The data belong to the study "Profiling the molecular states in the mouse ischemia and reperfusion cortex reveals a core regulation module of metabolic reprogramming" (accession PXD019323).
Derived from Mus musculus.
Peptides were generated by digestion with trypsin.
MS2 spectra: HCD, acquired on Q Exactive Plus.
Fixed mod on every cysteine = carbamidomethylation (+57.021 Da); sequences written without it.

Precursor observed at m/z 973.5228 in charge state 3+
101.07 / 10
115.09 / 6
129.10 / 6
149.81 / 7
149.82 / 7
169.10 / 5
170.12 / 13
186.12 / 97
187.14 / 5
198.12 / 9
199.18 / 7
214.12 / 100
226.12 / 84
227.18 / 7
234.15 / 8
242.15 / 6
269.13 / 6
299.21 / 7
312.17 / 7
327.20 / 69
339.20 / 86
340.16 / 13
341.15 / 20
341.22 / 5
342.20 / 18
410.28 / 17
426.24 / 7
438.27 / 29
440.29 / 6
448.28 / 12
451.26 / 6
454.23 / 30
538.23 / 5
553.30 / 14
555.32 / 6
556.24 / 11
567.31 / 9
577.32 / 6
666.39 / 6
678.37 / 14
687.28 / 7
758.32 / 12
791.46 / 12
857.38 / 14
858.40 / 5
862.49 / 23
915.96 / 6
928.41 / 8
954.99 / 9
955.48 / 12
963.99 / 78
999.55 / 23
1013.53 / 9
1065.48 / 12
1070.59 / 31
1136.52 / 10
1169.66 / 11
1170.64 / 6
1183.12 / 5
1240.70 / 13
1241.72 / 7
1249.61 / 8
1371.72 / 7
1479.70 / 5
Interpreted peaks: 234.15: y2, 448.28: y3, 577.32: y4, 678.37: y5, 791.46: y6, 862.49: y7, 999.55: y8, 1070.59: y9, 1169.66: y10, 1240.70: y11, 963.99: y19²⁺, 1013.53: y20²⁺, 214.12: b2, 327.20: b3, 440.29: b4, 555.32: b5, 129.10: y1-H2O, 954.99: y19-H2O²⁺, 955.48: y19-NH3²⁺, 186.12: a2, 299.21: a3, 198.12: PQ-CO internal, 199.18: LL-CO internal, 226.12: PQ internal, 227.18: LL internal, 242.15: QL internal, 269.13: PGGG internal, 339.20: PQL internal, 340.16: PGGGA internal, 341.15: DPQ internal, 342.20: LLD internal, 438.27: PQLV internal, 454.23: LDPQ internal, 101.07: imm. Q
Suggested sequence: NVLLDPQLVPGGGASEMAVAHALTEK(hib)SK
Probability correct: 0.90
Also possible: none
Mods: hydroxyisobutyrylation on K26
Theoretical neutral mass: 2917.5219 Da
Precursor mass error: +8.4 ppm
Share of listed intensity explained: 78%
Backbone bonds with an ion: 16 of 27
Precursor neutral mass: 2917.547 Da